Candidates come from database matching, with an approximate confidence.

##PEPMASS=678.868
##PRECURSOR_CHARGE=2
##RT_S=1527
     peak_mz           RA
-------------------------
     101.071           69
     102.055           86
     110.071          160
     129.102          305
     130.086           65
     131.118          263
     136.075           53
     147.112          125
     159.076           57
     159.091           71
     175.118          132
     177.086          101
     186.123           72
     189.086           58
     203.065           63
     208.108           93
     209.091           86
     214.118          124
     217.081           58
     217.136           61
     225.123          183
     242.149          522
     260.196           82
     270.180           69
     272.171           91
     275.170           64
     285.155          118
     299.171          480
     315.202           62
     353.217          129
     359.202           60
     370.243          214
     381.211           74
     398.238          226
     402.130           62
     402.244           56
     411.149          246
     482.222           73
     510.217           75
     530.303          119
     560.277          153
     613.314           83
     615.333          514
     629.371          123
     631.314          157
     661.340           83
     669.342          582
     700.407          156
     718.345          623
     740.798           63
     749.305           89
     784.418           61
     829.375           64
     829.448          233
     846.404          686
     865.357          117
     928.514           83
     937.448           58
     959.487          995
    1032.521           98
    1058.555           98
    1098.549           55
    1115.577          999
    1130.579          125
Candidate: LQGVIQSASNSPR [99%]
Modifications: none; Intensity explained: 54%; Bonds covered: 10 of 12; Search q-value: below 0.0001; Source protein: Uncharacterized protein LOC116307512 (LOC116307512, A0A6P8J9Z6); Residues: 21-33; Order not fixed by the main ion series: L1-Q2, S9-N10
Fragment matches:
- y(11), 1115.577
- y(9), 959.487
- y(8), 846.404
- y(7), 718.345
- b(2), 242.149
- b(3), 299.171
- b(4), 398.238
- a(4), 370.243
- b(2)-NH3, 225.123
- y(6), 631.314
- y(5), 560.277
- y(1), 175.118
- int. QGV, 285.155
- y(10), 1058.555
- y(2), 272.171
- b(4)-NH3, 381.211
- int. GVI, 270.180
- immonium Q, 101.071
- y(8)-NH3, 829.375
- y(3), 359.202
- int. SA, 159.076
- y(11)-NH3, 1098.549

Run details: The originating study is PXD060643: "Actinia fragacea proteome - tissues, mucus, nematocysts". The specimen is from Actinia fragacea. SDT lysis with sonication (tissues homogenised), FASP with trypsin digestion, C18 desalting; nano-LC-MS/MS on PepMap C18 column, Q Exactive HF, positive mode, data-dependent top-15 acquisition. The protein sample was treated with trypsin for digestion. The mass spectrometer used for acquisition was Q Exactive HF.